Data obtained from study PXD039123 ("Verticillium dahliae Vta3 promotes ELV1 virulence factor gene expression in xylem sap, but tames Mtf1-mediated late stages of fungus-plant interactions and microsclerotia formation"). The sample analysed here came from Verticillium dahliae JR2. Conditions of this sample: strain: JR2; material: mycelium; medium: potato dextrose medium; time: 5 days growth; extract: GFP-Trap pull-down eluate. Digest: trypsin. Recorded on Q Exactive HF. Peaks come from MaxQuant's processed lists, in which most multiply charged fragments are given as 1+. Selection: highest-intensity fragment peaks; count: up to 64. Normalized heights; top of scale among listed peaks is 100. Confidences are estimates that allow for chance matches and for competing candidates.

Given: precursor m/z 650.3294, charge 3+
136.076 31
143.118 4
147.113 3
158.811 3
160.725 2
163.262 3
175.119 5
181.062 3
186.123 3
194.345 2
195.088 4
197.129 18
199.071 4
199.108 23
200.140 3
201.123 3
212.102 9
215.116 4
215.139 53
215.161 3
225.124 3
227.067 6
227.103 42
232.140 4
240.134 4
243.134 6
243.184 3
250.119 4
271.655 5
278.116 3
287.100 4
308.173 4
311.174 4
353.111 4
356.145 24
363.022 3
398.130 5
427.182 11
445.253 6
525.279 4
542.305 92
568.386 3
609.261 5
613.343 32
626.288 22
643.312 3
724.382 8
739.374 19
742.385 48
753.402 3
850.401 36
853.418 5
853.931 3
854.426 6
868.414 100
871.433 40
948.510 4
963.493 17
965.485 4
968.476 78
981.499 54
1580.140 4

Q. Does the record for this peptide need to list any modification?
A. No, nothing to report.

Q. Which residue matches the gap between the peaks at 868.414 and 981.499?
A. The step is 113.085; leucine or isoleucine (L/I) has residue mass 113.084 and matches it.

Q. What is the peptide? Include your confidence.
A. ELPREQDLPEEAPNVGR
Confidence: almost certain
Other contenders: none close

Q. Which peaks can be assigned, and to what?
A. 175.119 (y1), 232.140 (y2), 445.253 (y4), 542.305 (y5), 271.655 (y5++), 613.343 (y6), 742.385 (y7), 871.433 (y8), 968.476 (y9), 853.931 (y15++), 243.134 (b2), 753.402 (b6), 868.414 (b7), 981.499 (b8), 215.116 (y2-NH3), 525.279 (y5-NH3), 724.382 (y7-H2O), 853.418 (y8-H2O), 225.124 (b2-H2O), 240.134 (b4-NH3++), 850.401 (b7-H2O), 963.493 (b8-H2O), 215.139 (a2), 199.108 (internal-PE-CO), 212.102 (internal-PN), 227.103 (internal-PE), 311.174 (internal-PNV), 356.145 (internal-PEE), 427.182 (internal-PEEA), 626.288 (internal-PREQD), 739.374 (internal-PREQDL), 854.426 (y15++ iso1)

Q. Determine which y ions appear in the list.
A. y1, y2, y4, y5, y6, y7, y8, y9 and y15.

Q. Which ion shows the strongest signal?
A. The peak at m/z 868.414 is assigned to b7, which represents the first 7 residues (ELPREQD), charge 1+.

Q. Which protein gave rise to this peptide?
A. Uncharacterized protein (BJF96_g4791, A0AA45ALK4), residues 635 to 651 (other genes whose proteins hold it: 1).

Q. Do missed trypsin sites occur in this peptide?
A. The number of missed sites is 1: after R4.